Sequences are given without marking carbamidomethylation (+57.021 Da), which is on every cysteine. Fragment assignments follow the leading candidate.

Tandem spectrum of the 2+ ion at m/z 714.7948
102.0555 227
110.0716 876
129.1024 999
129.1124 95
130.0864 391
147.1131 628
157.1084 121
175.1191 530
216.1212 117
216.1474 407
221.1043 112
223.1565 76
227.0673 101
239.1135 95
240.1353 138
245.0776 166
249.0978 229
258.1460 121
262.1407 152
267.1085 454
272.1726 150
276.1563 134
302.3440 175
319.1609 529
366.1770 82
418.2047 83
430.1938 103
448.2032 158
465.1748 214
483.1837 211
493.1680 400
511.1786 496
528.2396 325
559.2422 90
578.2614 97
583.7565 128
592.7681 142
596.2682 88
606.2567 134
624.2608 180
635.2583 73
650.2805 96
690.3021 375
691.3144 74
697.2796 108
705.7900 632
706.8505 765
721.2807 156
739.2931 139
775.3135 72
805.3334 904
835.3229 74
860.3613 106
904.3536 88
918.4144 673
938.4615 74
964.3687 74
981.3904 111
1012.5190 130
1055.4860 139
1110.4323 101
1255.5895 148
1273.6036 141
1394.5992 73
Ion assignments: 129.1024: y1-H2O, 805.3334: y7, 110.0716: imm H, 918.4144: y8, 705.7900: prec-H2O²⁺, 147.1131: y1, 319.1609: y3, 511.1786: b4, 267.1085: internal EH, 493.1680: b4-H2O, 130.0864: y1-NH3, 690.3021: y6, 528.2396: y9²⁺, 249.0978: internal EH-H2O, 102.0555: a1, 483.1837: a4, 624.2608: b5, 245.0776: b2, 448.2032: y4, 721.2807: b6-H2O, 262.1407: y2, 592.7681: y10²⁺, 739.2931: b6, 1055.4860: y9, 606.2567: b5-H2O, 583.7565: y10-H2O²⁺, 981.3904: b8, 430.1938: y4-H2O, 227.0673: b2-H2O, 1110.4323: b9, 650.2805: y11²⁺, 239.1135: internal EH-CO, 559.2422: y5-NH3, 596.2682: a5, 366.1770: internal HID, 964.3687: b8-NH3, 835.3229: b7-H2O
Top hit: EDEHIDNQEGDK
ID confidence: 99%
Could also be: none close
PTMs: none
Elemental formula: C56H85N17O27
Monoisotopic mass: 1427.5801 Da
Cleavages seen: 10 of 11
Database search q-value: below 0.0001
Observed mass: 1427.575 Da
Residues whose order the peaks leave open: N7-Q8

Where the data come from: The biological source of the sample is Giardia duodenalis assemblage B. Sample details: strain: WBC6; material: trophozoites; genotype: wild type (untransfected); medium: modified TYI-S-33. Digestion of the proteins employed trypsin. The instrument in this experiment was Q Exactive HF; ions were fragmented by HCD.